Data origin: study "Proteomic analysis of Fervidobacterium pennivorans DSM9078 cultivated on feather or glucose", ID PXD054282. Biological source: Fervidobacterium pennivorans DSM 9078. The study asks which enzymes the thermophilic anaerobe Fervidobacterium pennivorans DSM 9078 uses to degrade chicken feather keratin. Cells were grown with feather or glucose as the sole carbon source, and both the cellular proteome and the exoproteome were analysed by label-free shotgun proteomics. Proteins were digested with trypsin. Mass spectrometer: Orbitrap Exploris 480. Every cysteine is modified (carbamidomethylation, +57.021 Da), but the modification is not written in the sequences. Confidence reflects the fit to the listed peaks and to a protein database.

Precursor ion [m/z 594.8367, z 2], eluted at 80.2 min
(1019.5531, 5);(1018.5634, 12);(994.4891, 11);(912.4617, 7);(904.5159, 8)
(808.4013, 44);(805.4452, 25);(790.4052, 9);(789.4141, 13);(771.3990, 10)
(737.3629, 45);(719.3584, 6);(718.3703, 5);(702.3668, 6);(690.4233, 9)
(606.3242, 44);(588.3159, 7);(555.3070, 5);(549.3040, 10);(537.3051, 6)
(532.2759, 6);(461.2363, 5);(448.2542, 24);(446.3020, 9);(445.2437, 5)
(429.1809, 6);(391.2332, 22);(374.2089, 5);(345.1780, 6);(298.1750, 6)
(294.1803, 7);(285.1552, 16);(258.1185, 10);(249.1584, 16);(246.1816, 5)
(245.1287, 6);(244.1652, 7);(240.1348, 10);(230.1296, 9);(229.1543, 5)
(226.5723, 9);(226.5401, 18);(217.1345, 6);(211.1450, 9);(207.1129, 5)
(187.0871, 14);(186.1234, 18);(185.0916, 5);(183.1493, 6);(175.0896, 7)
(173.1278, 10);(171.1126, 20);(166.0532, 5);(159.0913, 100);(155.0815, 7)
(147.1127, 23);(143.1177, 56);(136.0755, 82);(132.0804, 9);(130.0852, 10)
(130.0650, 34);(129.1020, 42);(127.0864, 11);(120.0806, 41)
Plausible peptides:
#1 GINVDMISLVK (confidence 0.99)
Share of listed intensity explained: 24%; Bonds covered: 7 of 10; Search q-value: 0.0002; Protein's organism: Fervidobacterium pennivorans; Precursor neutral mass: 1187.659 Da; Stretches of unproven order: G1-I2, M6-I7, S8-L9
Peak identities:
| m/z | ion |
|---|---|
| 129.1020 | y1-H2O |
| 130.0852 | y1-NH3 |
| 143.1177 | a2 |
| 147.1127 | y1 |
| 171.1126 | b2 |
| 229.1543 | y2-NH3 |
| 246.1816 | y2 |
| 285.1552 | b3 |
| 446.3020 | y4 |
| 690.4233 | y6 |
| 805.4452 | y7 |
| 904.5159 | y8 |
| 1018.5634 | y9 |
Apparently also in the isolation window: EKSPLYAWAMGTGPFK (3+, m/z 594.97): y2 294.1803, b3 345.1780, y3 391.2332, y4 448.2542, y5 549.3040, y6 606.3242, y7 737.3629, b7 789.4141, y8 808.4013